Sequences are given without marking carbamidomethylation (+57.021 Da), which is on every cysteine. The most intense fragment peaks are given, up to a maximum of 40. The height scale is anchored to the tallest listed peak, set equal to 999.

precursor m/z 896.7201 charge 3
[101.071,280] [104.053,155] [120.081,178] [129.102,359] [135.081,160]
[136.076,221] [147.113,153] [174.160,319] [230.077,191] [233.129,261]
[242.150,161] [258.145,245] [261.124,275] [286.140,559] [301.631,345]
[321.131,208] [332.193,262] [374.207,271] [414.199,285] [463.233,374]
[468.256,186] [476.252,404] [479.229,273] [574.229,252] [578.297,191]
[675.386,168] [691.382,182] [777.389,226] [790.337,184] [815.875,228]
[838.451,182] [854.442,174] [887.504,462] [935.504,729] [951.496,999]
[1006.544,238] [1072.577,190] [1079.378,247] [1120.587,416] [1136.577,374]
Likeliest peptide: DGLQCTCDEMNDINAPYLVM[Oxidation]GQK
Certainty: 60%
Runners-up: DGLQCTCDEM[Oxidation]NDINAPYLVMGQK (prob. 40%)
Measured neutral mass: 2687.138 Da
What each peak is, assuming the first: 101.071 is immonium Q, 104.053 is immonium M, 129.102 is y1-H2O, 136.076 is immonium Y, 147.113 is y1, 230.077 is internal-ND, 233.129 is internal-PY-CO, 242.150 is internal-LQ, 258.145 is a3, 261.124 is internal-PY, 286.140 is b3, 332.193 is y3, 374.207 is internal-PYL, 414.199 is b4, 476.252 is y8^2, 479.229 is y4, 574.229 is b5, 578.297 is y5, 691.382 is y6, 854.442 is y7, 887.504 is y8-CH4SO, 951.496 is y8, 1072.577 is y10-CH4SO, 1079.378 is b9, 1136.577 is y10

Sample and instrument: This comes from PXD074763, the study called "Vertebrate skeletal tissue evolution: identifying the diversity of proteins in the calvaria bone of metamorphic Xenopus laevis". The sample was taken from Xenopus laevis. The study characterises the protein composition of calvaria (frontoparietal) bone from metamorphic Xenopus laevis tadpoles, to compare variation between sister proteins produced by gene duplication. Bone matrix proteins were extracted sequentially with guanidine (E1) and then EDTA (E2) and analysed by shotgun proteomics. The sample: material: calvaria bone (frontoparietal); time: stage NF60 (metamorphic tadpole). The protein sample was treated with trypsin for digestion. Mass spectrometer Q Exactive HF-X, fragmentation HCD.